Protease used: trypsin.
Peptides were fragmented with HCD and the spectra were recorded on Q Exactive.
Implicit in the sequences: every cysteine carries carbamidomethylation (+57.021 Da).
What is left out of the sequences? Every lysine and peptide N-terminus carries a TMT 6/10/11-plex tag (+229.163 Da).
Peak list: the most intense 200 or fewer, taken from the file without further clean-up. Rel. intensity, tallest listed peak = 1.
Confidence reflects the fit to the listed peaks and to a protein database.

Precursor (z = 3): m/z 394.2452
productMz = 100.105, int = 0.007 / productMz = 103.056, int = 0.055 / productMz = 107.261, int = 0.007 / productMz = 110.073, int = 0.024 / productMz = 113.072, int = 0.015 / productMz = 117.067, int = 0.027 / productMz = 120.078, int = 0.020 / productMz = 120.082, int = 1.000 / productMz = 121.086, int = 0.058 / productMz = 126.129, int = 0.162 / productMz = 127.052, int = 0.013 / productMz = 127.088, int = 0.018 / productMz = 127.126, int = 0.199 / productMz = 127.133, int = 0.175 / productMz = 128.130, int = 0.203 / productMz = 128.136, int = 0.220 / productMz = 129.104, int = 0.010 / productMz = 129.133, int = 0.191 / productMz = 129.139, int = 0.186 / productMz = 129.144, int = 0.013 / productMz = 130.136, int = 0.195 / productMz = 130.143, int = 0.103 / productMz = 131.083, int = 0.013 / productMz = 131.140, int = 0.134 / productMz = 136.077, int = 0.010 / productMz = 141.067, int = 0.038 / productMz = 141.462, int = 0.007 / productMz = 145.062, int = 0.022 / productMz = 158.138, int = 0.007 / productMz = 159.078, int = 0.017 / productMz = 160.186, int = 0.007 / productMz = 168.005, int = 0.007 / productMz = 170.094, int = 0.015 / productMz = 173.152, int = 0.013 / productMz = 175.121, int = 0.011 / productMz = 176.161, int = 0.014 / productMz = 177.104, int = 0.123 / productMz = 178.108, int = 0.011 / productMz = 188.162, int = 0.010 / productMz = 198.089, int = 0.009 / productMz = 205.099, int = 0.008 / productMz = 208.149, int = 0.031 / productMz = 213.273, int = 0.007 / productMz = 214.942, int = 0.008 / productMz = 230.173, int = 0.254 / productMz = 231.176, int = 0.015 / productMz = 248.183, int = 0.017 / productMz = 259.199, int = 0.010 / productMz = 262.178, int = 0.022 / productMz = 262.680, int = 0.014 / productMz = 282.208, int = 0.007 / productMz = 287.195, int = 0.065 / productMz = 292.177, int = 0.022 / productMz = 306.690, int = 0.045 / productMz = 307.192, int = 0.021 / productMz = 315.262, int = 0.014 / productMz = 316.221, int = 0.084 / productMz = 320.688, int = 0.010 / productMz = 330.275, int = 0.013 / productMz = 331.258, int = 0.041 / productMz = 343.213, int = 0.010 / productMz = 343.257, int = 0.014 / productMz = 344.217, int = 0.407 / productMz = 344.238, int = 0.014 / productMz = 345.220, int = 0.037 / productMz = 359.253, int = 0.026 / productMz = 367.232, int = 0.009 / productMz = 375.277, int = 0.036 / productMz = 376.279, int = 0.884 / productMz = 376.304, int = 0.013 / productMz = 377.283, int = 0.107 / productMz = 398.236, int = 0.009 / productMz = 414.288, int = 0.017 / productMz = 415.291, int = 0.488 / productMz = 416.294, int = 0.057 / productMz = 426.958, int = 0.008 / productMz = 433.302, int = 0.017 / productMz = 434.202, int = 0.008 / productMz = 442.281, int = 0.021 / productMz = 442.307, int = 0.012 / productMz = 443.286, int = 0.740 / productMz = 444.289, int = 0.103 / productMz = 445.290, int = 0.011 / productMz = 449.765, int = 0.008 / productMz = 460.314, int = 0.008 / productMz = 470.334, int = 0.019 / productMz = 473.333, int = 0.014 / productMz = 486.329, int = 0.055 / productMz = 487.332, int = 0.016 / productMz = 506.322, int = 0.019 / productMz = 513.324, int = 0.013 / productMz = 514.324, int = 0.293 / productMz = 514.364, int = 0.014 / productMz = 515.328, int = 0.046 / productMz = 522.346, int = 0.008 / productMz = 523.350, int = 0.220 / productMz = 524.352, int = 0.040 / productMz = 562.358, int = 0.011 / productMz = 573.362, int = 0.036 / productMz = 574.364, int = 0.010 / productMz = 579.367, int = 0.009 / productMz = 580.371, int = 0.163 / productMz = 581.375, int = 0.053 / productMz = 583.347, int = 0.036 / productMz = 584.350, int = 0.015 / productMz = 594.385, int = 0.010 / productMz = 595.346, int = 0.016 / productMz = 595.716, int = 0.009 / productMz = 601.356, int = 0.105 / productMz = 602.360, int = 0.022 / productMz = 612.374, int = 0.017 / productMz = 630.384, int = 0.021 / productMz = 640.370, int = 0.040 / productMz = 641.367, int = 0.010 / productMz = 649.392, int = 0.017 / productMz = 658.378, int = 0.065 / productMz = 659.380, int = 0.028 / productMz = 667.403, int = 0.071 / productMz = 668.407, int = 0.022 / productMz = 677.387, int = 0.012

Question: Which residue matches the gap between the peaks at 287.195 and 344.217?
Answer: Peak-to-peak difference 57.022; matches glycine (G), residue mass 57.021.

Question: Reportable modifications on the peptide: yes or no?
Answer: None to report.

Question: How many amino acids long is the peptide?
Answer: The peptide has 8 residues.

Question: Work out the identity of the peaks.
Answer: 376.28 = y1, 523.35 = y2, 262.18 = y2²⁺, 580.37 = y3, 667.40 = y4, 287.20 = b1, 344.22 = b2, 443.29 = b3, 514.32 = b4, 601.36 = b5, 658.38 = b6, 359.25 = y1-NH3, 506.32 = y2-NH3, 562.36 = y3-H2O, 649.39 = y4-H2O, 583.35 = b5-H2O, 640.37 = b6-H2O, 259.20 = a1, 316.22 = a2, 415.29 = a3, 486.33 = a4, 573.36 = a5, 630.38 = a6, 117.07 = internal SG-CO, 127.05 = internal SG-H2O, 131.08 = internal AS-CO, 141.07 = internal AS-H2O, 145.06 = internal SG, 159.08 = internal AS, 177.10 = internal GF-CO, 205.10 = internal GF, 120.08 = Imm-F, 230.17 = intact tag, 126.13 = reporter ion, 127.13 = reporter ion, 127.13 = reporter ion, 128.13 = reporter ion, 128.14 = reporter ion, 129.13 = reporter ion, 129.14 = reporter ion, 129.14 = reporter ion, 130.14 = reporter ion, 130.14 = reporter ion, 131.14 = reporter ion, 121.09 = Imm-F M+1, 178.11 = internal GF-CO M+1, 231.18 = intact tag M+1, 262.68 = y2²⁺ M+1, 345.22 = b2 M+1, 377.28 = y1 M+1, 416.29 = a3 M+1, 444.29 = b3 M+1, 445.29 = b3 M+2, 487.33 = a4 M+1, 515.33 = b4 M+1, 524.35 = y2 M+1, 574.36 = a5 M+1, 581.38 = y3 M+1, 584.35 = b5-H2O M+1, 602.36 = b5 M+1, 641.37 = b6-H2O M+1, 659.38 = b6 M+1, 668.41 = y4 M+1

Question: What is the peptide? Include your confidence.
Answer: GGVASGFK
Probability correct: 99%
Other contenders: none in contention

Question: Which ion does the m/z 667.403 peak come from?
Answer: Ion y4 is the peak at m/z 667.403: the last 4 residues (SGFK), charge 1+.

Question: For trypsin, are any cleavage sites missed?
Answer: Missed cleavages: none.